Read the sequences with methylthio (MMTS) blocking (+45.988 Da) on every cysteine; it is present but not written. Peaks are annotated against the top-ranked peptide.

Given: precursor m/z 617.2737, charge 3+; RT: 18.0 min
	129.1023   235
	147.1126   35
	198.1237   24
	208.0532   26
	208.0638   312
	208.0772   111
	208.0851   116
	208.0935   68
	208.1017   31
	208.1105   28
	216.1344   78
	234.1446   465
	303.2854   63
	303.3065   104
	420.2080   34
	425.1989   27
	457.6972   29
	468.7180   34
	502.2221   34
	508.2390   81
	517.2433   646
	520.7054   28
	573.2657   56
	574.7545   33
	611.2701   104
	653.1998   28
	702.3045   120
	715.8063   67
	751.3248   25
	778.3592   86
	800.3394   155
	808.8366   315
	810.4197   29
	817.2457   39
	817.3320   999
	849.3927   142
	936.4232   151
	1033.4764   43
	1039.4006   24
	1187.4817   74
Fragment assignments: y1+ +K (147.1126) | y2+ +S (234.1446) | y4+ +AD (420.2080) | y7+ +DKD (778.3592) | y8+ +A (849.3927) | y8++ (425.1989) | y9+ +S (936.4232) | y9++ (468.7180) | y10+ +P (1033.4764) | y10++ (517.2433) | y11++ +D (574.7545) | b4+ (502.2221) | b5+ +A (573.2657) | b6+ +E (702.3045) | b7+ +D (817.3320) | b8++ +P (457.6972) | b11+ +SAD (1187.4817) | b13++ +KD (715.8063) | b14++ +A (751.3248) | b15++ +D (808.8366) | y1-H2O+ (129.1023) | y2-H2O+ (216.1344) | y10-H2O++ (508.2390) | p-H2O+++ (611.2701)
Possible sequences: {"SREEAEDPSADKDADSK": "99%"}
Modifications: none; Elemental formula: C72H116N22O35; Theoretical neutral mass: 1848.7973 Da; Explained intensity: 77%; Cleavages seen: 12 of 16; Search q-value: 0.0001; Taxon: Mus musculus; Observed mass: 1848.799 Da; Residues whose order the peaks leave open: S1-E4, K12-D13

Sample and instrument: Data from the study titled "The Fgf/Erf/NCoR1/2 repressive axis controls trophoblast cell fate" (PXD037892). The sample originates from Mus musculus. Anti-FLAG M2 co-immunoprecipitation from nuclear extracts of Tbl1x-3xFlag trophoblast stem cells; on-bead trypsin/LysC digestion; nano RSLC coupled to Orbitrap Fusion Lumos or Q Exactive HF. Proteolytic enzyme: trypsin. The peptide ions were fragmented by HCD.